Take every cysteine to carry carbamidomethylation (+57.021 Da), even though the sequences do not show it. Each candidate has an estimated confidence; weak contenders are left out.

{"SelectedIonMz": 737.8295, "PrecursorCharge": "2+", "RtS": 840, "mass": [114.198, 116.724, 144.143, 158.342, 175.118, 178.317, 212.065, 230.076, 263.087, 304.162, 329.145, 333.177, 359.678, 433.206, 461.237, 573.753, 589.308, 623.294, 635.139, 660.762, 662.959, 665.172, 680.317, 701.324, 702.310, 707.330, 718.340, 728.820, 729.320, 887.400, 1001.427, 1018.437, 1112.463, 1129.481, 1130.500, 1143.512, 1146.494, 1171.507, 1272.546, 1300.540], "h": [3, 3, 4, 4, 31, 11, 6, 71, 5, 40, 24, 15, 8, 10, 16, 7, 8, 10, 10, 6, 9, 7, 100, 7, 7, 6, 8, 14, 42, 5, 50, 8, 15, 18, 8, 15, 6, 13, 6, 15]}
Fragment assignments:
175.118 y1
212.065 b2-H2O
230.076 b2
304.162 y2
329.145 b3
433.206 y3
573.753 y10++
589.308 y4
623.294 y11++
680.317 y12++
701.324 y5-NH3
718.340 y5
728.820 precursor-H2O++
729.320 precursor-NH3++
887.400 y7-NH3
1001.427 y9-NH3
1018.437 y9
1129.481 y10-NH3
1146.494 y10
1171.507 b11
1272.546 a12
1300.540 b12
Best hit: DNVQGGGEEREER 0.99
Modifications: none
Error: +0.0 ppm
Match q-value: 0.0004
Observed mass: 1473.644 Da

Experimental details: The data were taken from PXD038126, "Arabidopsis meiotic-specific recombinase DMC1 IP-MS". The analysed material came from Arabidopsis thaliana. Recorded for this sample: treatment: anti-FLAG immunoprecipitation. Cleaved with trypsin. Instrument and fragmentation method: Orbitrap Fusion Lumos, HCD.